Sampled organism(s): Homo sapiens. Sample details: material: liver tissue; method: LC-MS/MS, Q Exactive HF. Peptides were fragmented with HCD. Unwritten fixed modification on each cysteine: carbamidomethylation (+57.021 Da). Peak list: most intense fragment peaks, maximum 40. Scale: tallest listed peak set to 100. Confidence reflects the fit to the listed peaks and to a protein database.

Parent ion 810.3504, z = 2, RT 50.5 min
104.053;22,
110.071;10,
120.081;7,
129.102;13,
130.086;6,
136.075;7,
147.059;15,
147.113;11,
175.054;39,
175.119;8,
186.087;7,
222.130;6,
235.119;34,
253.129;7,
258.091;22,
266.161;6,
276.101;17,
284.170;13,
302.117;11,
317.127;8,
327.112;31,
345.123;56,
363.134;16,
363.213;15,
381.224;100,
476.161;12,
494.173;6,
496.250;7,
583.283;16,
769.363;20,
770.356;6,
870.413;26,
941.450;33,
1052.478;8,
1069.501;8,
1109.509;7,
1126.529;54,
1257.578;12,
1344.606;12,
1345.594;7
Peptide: [+43.0058]-MTSMGQATWSDPHK
Est. probability: 0.99
Elemental formula: C67H102N20O23S2
Precursor error: -0.3 ppm
Organism: Homo sapiens
Order not fixed by the main ion series: none
Fragment ions: 104.053: immonium M; 110.071: immonium H; 129.102: y1-H2O; 130.086: y1-NH3; 147.059: a1; 147.113: y1; 175.054: b1; 186.087: internal GQ; 235.119: internal PH; 258.091: b2-H2O; 266.161: y2-H2O; 276.101: b2; 284.170: y2; 317.127: internal MGQ; 345.123: b3-H2O; 363.134: b3; 363.213: y3-H2O; 381.224: y3; 476.161: b4-H2O; 494.173: b4; 496.250: y4; 583.283: y5; 769.363: y6; 870.413: y7; 941.450: y8; 1052.478: y9-NH3; 1069.501: y9; 1109.509: y10-NH3; 1126.529: y10; 1257.578: y11; 1344.606: y12